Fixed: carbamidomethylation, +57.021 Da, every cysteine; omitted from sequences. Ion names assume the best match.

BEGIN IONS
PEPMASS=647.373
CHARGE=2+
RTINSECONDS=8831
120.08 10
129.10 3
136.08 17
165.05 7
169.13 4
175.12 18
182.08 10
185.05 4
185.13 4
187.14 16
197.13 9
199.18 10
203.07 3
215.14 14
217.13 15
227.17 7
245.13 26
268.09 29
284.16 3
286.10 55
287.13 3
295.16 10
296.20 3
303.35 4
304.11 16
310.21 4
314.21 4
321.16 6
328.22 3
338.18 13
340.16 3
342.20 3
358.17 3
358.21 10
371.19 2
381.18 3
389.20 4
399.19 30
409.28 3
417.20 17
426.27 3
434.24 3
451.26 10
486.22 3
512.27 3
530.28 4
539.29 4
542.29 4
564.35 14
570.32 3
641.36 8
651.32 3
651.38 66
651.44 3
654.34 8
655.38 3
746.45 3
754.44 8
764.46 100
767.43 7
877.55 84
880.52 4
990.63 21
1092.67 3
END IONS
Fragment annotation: 175.12: y1 +R, 338.18: y2 +Y, 451.26: y3 +I, 564.35: y4 +I, 651.38: y5 +S, 764.46: y6 +L, 877.55: y7 +L, 990.63: y8 +L, 203.07: b2 +DS, 304.11: b3 +T, 417.20: b4 +L, 530.28: b5 +L, 321.16: y2-17, 434.24: y3-17, 746.45: y6-18, 185.05: b2-18, 286.10: b3-18, 399.19: b4-18, 512.27: b5-18, 389.20: a4, 187.14: int(TL-28), 197.13: int(TL-18), 199.18: int(LL-28), 215.14: int(TL), 227.17: int(LL), 296.20: int(LLS-18), 310.21: int(TLL-18), 314.21: int(LLS), 328.22: int(TLL), 136.08: immonium Y
Possible identities:
1) DSTLLLSIIYR | 99%
Chemical formula: C59H100N14O18
Monoisotopic mass: 1292.7340 Da
Matched intensity: 72%
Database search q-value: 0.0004
Precursor neutral mass: 1292.731 Da

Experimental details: Conditions of this sample: organism: microbial mat metagenome (Epsilon- and Gammaproteobacteria); material: filamentous microbial biofilm; setting: shallow-water marine gas vent, about 3 m depth; extract: total protein, Laemmli buffer and urea, in-gel trypsin digest; method: label-free nanoLC-MS/MS, C18, Q Exactive HF, data-dependent acquisition. enzyme=trypsin.